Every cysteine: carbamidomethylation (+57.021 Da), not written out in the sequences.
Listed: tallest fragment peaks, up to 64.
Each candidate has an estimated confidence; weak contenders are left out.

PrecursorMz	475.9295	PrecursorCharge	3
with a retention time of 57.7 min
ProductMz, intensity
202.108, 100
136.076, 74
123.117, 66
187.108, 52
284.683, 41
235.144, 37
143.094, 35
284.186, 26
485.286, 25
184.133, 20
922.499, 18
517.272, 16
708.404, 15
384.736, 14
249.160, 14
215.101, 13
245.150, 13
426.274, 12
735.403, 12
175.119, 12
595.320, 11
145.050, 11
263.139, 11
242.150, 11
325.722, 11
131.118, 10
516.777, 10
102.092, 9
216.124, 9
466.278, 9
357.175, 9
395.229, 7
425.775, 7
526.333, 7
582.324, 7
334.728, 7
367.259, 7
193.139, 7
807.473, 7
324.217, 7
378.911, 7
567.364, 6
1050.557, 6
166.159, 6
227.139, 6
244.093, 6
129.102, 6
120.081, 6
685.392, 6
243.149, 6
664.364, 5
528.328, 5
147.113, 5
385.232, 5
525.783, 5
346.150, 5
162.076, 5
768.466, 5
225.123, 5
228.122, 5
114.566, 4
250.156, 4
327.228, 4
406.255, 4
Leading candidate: VYLQDVLEYKR (prob. 0.99)
Modifications: none
Formula: C66H104N16O19
Mass error: +0.2 ppm
Explained intensity: 27%
Taxon: Ectocarpus siliculosus
Peak annotations: {"136.076": "imm(Y)", "175.119": "y1", "235.144": "a2", "263.139": "b2", "357.175": "int. LQD", "466.278": "y3", "516.777": "y8-H2O²⁺", "517.272": "y8-NH3²⁺", "525.783": "y8²⁺", "582.324": "y9²⁺", "595.320": "y4", "708.404": "y5", "807.473": "y6", "922.499": "y7", "1050.557": "y8"}

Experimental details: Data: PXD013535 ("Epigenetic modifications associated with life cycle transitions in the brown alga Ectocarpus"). The sample derives from Ectocarpus siliculosus. Sample details: strain: Ec32; material: histones from isolated nuclei; extract: acid-extracted histones, SDS-PAGE gel band, protease digest. Proteins were subjected to digestion with trypsin. Spectra were acquired by HCD fragmentation; the instrument was Q Exactive HF-X.